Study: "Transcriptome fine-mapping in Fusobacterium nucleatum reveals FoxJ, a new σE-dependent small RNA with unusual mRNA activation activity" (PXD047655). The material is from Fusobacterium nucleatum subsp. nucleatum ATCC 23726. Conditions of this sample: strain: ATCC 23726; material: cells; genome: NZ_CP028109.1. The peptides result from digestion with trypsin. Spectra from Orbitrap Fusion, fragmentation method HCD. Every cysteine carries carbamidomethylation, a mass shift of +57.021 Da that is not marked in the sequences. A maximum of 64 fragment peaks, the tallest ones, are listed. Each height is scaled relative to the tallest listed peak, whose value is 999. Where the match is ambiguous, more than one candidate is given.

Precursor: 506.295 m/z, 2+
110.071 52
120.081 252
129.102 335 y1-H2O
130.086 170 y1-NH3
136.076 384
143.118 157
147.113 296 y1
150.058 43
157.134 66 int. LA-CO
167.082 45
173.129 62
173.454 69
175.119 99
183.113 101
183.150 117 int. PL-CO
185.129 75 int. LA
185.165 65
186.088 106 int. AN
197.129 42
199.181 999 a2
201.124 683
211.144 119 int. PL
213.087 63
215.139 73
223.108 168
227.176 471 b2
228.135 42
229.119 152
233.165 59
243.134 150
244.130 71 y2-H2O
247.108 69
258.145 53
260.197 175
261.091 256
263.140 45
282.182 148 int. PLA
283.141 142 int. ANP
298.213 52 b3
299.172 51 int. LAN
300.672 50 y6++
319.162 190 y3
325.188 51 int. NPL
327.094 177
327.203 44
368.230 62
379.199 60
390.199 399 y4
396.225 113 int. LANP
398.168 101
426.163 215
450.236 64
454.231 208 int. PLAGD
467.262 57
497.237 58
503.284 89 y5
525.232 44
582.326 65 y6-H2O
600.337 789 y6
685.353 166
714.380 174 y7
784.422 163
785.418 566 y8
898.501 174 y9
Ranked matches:
1. ILANPLAGDK (prob. 0.99)
Molecular formula: C45H78N12O14
Backbone bonds with an ion: 8 of 9
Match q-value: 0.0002
Protein match: Phosphoglucosamine mutase (glmM, Q8R6A7)
Species: Fusobacterium nucleatum
Neutral mass: 1010.575 Da
Stretches of unproven order: G8-D9